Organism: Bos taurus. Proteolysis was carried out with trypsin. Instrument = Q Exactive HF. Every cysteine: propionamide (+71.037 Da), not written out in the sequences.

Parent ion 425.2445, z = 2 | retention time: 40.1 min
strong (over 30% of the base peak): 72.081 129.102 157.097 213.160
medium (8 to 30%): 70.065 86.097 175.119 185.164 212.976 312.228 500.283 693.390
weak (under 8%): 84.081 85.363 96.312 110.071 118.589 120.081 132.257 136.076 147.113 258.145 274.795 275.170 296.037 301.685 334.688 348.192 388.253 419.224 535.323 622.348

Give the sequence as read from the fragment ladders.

The precursor ion (m/z 425.2445, charge 2+) has a neutral mass of 848.474 Da.

y ions read from the C-terminal end; the starting point is water plus a proton (19.018):
y1 147.113: +128.095 = K
y2 275.170: +128.057 = Q
y3 388.253: +113.083 = L/I
y4 535.323: +147.070 = F
y5 622.348: +87.025 = S
y6 693.390: +71.042 = A
Step from the final y ion to the whole peptide (MH+): 156.09 = possibly R, or G + V

That gives [156.09 Da]ASFLQK; these steps do not settle the rest. L = Leu or Ile.

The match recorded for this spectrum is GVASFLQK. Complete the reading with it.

The gap of 156.09 is GV, calculated 156.090.
Total: 848.476 Da calculated, 848.474 Da from the precursor.

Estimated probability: 0.99
Fragment annotation: 147.11 y1, 275.17 y2, 388.25 y3, 535.32 y4, 622.35 y5, 693.39 y6, 157.10 b2, 258.15 y2-NH3, 129.10 a2, 348.19 SFL internal, 419.22 ASFL internal, 72.08 Imm-V, 84.08 Imm-K-NH3, 86.10 Imm-L/I, 120.08 Imm-F